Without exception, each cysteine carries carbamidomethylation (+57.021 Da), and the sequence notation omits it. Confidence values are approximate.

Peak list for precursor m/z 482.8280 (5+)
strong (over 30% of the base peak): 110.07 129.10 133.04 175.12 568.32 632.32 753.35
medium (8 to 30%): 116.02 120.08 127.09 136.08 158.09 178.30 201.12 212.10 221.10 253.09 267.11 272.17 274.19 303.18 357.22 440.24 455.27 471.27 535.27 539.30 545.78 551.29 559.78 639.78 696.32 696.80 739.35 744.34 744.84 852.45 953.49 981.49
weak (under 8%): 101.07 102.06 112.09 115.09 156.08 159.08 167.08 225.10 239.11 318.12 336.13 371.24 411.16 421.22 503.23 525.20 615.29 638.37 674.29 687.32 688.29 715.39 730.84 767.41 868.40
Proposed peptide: IGQRPYHEHTGDNICPNM[+15.9949]VR, probability 99%
PTMs: oxidation on M18
Elemental formula: C100H156N34O32S2
Monoisotopic mass: 2409.1066 Da
Precursor error: -1.2 ppm
Matched intensity: 66%
Backbone bonds with an ion: 12 of 19
Organism: Scylla paramamosain
Matched peaks: [(110.07, "immonium H"), (568.32, "y5-CH4SO"), (175.12, "y1"), (753.35, "b13++"), (133.04, "immonium C(cam)"), (632.32, "y5"), (696.32, "b12++"), (981.49, "b8"), (136.08, "immonium Y"), (559.78, "b9++"), (852.45, "b7"), (471.27, "y4-CH4SO"), (158.09, "y1-NH3"), (744.84, "b13-NH3++"), (274.19, "y2"), (744.34, "b13-H2O++"), (953.49, "a8"), (267.11, "HE internal"), (455.27, "b4"), (221.10, "HT-H2O internal"), (535.27, "y4"), (212.10, "PN internal"), (357.22, "y3-CH4SO"), (101.07, "immonium Q"), (239.11, "HT internal"), (102.06, "immonium E"), (112.09, "immonium R-NH3"), (421.22, "y3"), (715.39, "b6"), (159.08, "TG internal"), (687.32, "b12-H2O++"), (411.16, "HTGD internal"), (615.29, "y5-NH3")]

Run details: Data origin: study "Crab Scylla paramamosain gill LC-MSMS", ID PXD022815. The sample was obtained from Scylla paramamosain. Digested with trypsin. Instrument = Orbitrap Fusion Lumos; fragmentation = HCD.